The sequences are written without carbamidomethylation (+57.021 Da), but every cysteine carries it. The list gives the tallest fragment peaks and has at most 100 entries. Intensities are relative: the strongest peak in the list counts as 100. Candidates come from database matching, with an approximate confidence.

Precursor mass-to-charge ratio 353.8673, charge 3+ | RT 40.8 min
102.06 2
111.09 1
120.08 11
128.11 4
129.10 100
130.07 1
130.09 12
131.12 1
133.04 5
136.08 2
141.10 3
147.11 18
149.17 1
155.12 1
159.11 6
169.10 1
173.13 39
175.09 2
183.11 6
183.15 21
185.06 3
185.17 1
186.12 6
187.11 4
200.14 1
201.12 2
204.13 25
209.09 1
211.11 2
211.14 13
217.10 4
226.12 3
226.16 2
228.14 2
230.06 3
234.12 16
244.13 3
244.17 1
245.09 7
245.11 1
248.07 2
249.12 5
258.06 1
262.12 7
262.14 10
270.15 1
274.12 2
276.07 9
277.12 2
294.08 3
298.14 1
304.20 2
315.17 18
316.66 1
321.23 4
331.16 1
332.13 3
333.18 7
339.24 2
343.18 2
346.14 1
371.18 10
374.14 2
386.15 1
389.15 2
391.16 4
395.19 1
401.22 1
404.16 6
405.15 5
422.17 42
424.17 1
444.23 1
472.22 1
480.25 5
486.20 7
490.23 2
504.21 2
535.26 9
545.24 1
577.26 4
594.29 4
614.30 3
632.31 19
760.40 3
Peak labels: 129.10 = y(1)-18, 130.09 = y(1)-17, 133.04 = imm. C(cam), 147.11 = y(1), 159.11 = a(2), 169.10 = b(2)-18, 187.11 = b(2), 244.13 = y(2)-18, 245.11 = y(2)-17, 262.14 = y(2), 316.66 = y(5)(2+), 339.24 = internal IKP, 371.18 = internal PIC, 389.15 = internal ICD, 404.16 = y(3)-18, 405.15 = y(3)-17, 422.17 = y(3), 486.20 = internal PICD, 535.26 = y(4), 614.30 = y(5)-18, 632.31 = y(5), 760.40 = y(6)
Matches:
  VSIKPICDK (99%)
Molecular formula: C46H82N12O14S
Calculated monoisotopic mass: 1058.5794 Da
Error: +0.6 ppm
Bonds covered: 7 of 8
Species: Fusobacterium nucleatum
Residues whose order the peaks leave open: V1-S2

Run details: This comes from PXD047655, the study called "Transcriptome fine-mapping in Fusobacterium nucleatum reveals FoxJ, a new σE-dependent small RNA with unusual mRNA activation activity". organism=Fusobacterium nucleatum subsp. nucleatum ATCC 23726. Sample details: strain: ATCC 23726; material: cells; genome: NZ_CP028109.1. The protein sample was treated with trypsin for digestion. Note that the data were acquired on Orbitrap Fusion with HCD fragmentation.